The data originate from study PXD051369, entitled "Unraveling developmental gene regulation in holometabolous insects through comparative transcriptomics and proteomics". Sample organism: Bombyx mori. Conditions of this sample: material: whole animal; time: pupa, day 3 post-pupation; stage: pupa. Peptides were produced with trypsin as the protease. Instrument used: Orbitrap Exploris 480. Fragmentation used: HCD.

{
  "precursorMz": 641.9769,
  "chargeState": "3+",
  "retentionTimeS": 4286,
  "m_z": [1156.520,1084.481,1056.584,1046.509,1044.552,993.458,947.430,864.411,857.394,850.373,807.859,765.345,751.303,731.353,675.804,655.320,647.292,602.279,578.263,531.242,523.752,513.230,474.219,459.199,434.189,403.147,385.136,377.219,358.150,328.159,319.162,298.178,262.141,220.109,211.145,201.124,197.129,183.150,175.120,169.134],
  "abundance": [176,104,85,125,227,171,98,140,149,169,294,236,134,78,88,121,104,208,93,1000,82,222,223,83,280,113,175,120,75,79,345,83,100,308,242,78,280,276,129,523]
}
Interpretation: LPVTYGHYEVYAPN[+0.9840]GDK (99%)
Modifications: deamidation on N14
Calculated mass: 1922.9050 Da
Mass error: +2.0 ppm
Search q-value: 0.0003
Neutral mass: 1922.909 Da
Identified fragments: 169.13 = PV-CO internal, 183.15 = a2, 197.13 = PV internal, 201.12 = VT internal, 211.15 = b2, 262.14 = y2, 298.18 = PVT internal, 319.16 = y3, 358.15 = YGH internal, 385.14 = PN[+0.9840]GD internal, 434.19 = y4, 459.20 = TYGH internal, 513.23 = y5-H2O, 531.24 = y5, 602.28 = y6, 647.29 = y11++, 655.32 = PVTYGH internal, 675.80 = y12++, 765.35 = y7, 807.86 = y14++, 857.39 = y15++, 864.41 = y8, 993.46 = y9, 1156.52 = y10